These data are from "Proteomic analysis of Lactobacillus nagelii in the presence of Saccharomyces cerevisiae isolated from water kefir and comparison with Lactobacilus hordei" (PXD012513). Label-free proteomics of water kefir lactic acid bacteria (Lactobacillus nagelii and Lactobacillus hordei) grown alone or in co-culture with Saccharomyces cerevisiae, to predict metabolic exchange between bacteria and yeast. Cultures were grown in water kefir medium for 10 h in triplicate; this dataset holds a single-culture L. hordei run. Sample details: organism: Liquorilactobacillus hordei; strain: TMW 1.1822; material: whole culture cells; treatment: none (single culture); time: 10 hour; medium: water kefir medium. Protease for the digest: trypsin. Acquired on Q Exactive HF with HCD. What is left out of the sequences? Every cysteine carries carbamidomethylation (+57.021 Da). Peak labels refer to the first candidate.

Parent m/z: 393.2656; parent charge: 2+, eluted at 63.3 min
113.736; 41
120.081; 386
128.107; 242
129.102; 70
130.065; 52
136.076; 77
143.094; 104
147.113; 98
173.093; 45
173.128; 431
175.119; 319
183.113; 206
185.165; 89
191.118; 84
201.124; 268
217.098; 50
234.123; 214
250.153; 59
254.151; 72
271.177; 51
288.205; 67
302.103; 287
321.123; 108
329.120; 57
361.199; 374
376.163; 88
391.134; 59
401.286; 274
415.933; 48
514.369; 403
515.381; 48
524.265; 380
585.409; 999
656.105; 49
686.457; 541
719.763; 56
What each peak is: 173.093 (int TA), 173.128 (a2), 175.119 (y1), 183.113 (b2-H2O), 201.124 (b2), 254.151 (b3-H2O), 271.177 (y2-NH3), 288.205 (y2), 401.286 (y3), 514.369 (y4), 585.409 (y5), 686.457 (y6)
Top hit: VTALIIR
Confidence: 0.99
Modifications: none
Calculated monoisotopic mass: 784.5171 Da
Precursor mass error: -0.5 ppm
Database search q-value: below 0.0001
From protein: Lactate dehydrogenase (BSQ49_09040, A0A3S6QVK1)
Protein positions: 46-52
Species: Liquorilactobacillus hordei
Measured neutral mass: 784.517 Da
Order taken from the database: none